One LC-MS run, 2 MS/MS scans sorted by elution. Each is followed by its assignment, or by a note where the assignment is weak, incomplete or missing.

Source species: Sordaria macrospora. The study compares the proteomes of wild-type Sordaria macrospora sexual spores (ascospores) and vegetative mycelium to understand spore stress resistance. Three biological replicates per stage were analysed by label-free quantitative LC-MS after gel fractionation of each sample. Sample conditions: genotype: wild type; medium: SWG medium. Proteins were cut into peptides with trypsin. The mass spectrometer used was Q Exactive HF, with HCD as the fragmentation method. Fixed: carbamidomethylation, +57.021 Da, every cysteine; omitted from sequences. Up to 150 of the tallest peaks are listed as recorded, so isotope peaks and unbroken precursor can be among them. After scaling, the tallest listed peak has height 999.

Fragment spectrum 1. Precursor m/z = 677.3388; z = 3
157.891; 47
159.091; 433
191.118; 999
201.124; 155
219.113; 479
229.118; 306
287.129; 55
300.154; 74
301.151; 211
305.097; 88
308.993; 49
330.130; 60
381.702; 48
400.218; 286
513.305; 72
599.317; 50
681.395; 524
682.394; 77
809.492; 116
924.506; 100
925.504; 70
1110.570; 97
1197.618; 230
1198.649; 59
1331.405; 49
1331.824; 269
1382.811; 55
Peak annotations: immonium W 159.091, a2 191.118, internal-VE-CO 201.124, b2 219.113, internal-VE 229.118, internal-VEA 300.154, y3 301.151, internal-EAE 330.130, y4 400.218, y5 513.305, y11++ 599.317, y7 681.395, y7 13C 682.394, y8 809.492, y9 924.506, y9 13C 925.504, y11 1197.618
Match: AFVEAEWSWDKPALVN[Ammonia-loss]GK [about even]

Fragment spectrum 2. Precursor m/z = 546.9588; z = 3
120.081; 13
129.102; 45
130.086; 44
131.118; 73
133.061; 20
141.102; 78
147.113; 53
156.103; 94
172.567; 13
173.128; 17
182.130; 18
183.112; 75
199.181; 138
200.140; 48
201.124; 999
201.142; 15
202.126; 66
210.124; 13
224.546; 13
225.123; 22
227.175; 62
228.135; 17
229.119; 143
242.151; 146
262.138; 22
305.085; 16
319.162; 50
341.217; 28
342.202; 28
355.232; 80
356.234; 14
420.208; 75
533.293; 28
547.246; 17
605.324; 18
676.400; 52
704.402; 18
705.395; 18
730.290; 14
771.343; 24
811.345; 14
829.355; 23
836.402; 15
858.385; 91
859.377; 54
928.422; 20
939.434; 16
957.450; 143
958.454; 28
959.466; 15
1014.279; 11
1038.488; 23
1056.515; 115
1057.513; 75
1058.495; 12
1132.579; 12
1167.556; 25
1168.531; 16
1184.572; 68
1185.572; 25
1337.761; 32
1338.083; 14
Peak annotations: y1-H2O 129.102, y1-NH3 130.086, y1 147.113, internal-II-CO 199.181, internal-QV-CO 200.140, a2 201.124, internal-QV-CO 13C 201.142, a2 13C 202.126, internal-II 227.175, internal-QV 228.135, b2 229.119, internal-LQ 242.151, y2 262.138, y3 319.162, internal-LQV 341.217, b3 342.202, internal-ILQ 355.232, internal-ILQ 13C 356.234, y4 420.208, y5 533.293, y7 771.343, y8 858.385, y9-H2O 939.434, y9 957.450, y9 13C 958.454, y10 1056.515, y10 13C 1057.513, y11-NH3 1167.556, y11 1184.572, y11 13C 1185.572
Match: DIILQVVSSEITGDK and a sodium ion in place of a proton (+21.982 Da), position not fixed by the fragments [highly likely]